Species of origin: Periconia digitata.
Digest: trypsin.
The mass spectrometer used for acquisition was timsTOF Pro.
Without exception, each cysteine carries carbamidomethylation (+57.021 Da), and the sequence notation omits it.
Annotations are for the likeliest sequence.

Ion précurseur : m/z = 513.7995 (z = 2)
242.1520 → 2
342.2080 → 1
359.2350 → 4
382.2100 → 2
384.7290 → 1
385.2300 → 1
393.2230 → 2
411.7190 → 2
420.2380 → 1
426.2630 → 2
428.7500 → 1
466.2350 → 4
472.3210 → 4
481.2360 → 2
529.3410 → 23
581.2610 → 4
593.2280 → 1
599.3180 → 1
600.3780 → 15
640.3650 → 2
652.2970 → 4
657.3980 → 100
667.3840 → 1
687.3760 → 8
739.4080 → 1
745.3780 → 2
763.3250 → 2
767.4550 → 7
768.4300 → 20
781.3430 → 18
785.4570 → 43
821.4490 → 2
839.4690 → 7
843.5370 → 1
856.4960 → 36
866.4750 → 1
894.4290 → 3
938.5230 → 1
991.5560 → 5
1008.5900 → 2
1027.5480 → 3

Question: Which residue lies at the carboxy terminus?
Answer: R, arginine.

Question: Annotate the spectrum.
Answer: 359.2350 y3 +AIR, 472.3210 y4 +L, 529.3410 y5 +G, 600.3780 y6 +A, 657.3980 y7 +G, 785.4570 y8 +Q, 856.4960 y9 +A, 428.7500 y9^2+, 739.4080 b9, 342.2080 y3-17, 768.4300 y8-17, 839.4690 y9-17, 420.2380 y9-17^2+, 481.2360 b6-17

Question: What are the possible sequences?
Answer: GLAQGAGLAIR
Assignment confidence: 99%

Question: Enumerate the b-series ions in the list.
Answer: b9.